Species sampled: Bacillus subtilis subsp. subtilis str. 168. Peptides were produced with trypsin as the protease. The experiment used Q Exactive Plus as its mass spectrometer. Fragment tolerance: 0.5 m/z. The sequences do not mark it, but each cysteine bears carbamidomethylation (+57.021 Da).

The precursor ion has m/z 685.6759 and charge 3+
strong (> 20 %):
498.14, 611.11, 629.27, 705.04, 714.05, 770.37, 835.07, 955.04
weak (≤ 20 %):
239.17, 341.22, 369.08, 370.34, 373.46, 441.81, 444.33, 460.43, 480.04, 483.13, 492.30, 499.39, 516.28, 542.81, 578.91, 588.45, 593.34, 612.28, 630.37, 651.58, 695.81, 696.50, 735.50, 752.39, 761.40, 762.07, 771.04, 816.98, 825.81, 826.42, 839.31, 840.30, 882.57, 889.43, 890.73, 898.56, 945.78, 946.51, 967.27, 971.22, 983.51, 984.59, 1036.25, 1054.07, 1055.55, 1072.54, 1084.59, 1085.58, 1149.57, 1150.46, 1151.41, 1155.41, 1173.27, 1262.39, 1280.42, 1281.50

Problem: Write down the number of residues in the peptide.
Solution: Its length is 18 residues.

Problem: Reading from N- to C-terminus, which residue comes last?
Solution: Lysine, written K.

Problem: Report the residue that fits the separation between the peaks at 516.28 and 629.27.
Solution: A gap of 112.99 fits leucine or isoleucine (L/I), residue mass 113.08.

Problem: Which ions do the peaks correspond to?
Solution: [(714.05, "y12²⁺"), (955.04, "b17²⁺"), (629.27, "b6"), (770.37, "y13²⁺"), (835.07, "y14²⁺"), (705.04, "y12-H2O²⁺"), (889.43, "b16-H2O²⁺"), (761.40, "y13-H2O²⁺"), (983.51, "y8"), (735.50, "y6"), (882.57, "y7"), (898.56, "b16²⁺"), (1084.59, "y9"), (588.45, "y5"), (630.37, "b6 13C"), (542.81, "y9²⁺"), (460.43, "y4"), (441.81, "y7²⁺"), (516.28, "b5"), (1085.58, "y9 13C"), (984.59, "y8 13C"), (1072.54, "b10")]

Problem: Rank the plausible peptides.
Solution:
- ESGLEIPNMTTFM(+15.99)QSLIK (prob. 99%)

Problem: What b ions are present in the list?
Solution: b5, b6, b10, b16 and b17.

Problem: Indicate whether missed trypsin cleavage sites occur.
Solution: No missed sites.